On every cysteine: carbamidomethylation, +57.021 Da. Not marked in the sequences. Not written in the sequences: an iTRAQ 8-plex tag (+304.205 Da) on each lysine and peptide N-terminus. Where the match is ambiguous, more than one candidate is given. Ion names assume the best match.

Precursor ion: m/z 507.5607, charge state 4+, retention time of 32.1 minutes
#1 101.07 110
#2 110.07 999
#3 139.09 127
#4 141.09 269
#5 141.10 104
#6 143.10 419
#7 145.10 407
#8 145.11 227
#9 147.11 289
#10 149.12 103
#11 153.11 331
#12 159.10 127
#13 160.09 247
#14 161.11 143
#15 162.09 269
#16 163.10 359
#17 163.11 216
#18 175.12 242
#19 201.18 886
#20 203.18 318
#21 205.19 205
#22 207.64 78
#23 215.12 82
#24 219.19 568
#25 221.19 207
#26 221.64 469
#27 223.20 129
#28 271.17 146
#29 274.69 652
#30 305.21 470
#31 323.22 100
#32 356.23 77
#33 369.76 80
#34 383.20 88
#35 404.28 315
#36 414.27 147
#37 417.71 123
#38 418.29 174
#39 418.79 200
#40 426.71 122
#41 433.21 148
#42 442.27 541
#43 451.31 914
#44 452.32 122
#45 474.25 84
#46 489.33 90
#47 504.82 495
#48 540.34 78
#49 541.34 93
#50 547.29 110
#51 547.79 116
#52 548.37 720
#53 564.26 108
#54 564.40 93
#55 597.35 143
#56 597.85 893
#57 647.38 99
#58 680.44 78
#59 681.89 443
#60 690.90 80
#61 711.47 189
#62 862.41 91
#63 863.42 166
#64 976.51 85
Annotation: [(451.31, "y1 +K"), (548.37, "y2 +P"), (274.69, "y2++"), (404.28, "b1 +V"), (418.79, "b2++ +K"), (504.82, "b4++ +GD"), (540.34, "b5++ +A"), (597.85, "b6++ +D"), (647.38, "b7++ +V"), (690.90, "b8++ +S"), (681.89, "b8-H2O++"), (305.21, "intact tag")]
Candidate sequences: {"VKGDADVSVPK": 0.99}
Molecular formula: C69[13C]21H155N22[15N]3O26; Calculated monoisotopic mass: 2026.2191 Da; Precursor mass error: -2.6 ppm; Explained intensity: 32%; Cleavages seen: 9 of 10; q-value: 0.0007; Species: Homo sapiens; Observed mass: 2026.214 Da; Residues the ladder does not order: G3-D4

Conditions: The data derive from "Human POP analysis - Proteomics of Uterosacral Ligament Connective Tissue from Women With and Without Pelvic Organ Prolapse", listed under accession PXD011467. The biological source of the sample is Homo sapiens. Sample details: material: uterosacral ligament connective tissue. Enzyme: trypsin. The measurements were made on Q Exactive.